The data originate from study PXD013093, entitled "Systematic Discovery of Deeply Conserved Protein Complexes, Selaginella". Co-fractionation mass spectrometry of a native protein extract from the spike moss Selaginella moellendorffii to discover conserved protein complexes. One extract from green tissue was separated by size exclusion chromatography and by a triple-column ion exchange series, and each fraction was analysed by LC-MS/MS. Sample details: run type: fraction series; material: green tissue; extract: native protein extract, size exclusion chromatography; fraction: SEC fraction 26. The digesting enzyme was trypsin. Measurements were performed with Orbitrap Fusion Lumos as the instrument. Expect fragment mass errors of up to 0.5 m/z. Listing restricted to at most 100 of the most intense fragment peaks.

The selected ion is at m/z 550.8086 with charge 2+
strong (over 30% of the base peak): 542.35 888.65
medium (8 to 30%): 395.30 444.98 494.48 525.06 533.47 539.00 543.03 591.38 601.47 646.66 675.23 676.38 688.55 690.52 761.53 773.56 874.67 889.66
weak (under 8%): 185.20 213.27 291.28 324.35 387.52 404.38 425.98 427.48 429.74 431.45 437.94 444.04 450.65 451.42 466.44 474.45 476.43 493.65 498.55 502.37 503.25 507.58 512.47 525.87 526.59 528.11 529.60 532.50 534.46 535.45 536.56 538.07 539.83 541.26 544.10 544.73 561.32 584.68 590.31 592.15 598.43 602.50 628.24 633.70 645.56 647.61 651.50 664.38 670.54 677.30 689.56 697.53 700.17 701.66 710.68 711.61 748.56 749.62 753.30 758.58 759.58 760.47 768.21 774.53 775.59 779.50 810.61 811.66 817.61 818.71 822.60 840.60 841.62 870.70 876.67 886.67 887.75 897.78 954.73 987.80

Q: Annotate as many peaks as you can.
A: 291.28 (y3 +SGK) | 404.38 (y4 +L) | 688.55 (y6 +HF) | 817.61 (y7 +E) | 888.65 (y8 +A) | 444.98 (y8²⁺) | 494.48 (y9²⁺ +V) | 213.27 (b2 +IV) | 697.53 (b6) | 810.61 (b7 +L) | 954.73 (b9 +SG) | 533.47 (y5-H2O) | 670.54 (y6-H2O) | 395.30 (b4-H2O) | 532.50 (b5-H2O) | 689.56 (y6 M+1) | 811.66 (b7 M+1) | 818.71 (y7 M+1) | 889.66 (y8 M+1)

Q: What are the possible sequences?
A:
1. IVAEHFLSGK [99%]

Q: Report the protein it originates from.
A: 4-coumarate--CoA ligase (SELMODRAFT_272150, D8T4S9), residues 519 to 528 (shared; other genes: 1).

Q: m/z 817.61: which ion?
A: The ion at m/z 817.61 is y7, corresponding to the last 7 residues (EHFLSGK), charge 1+.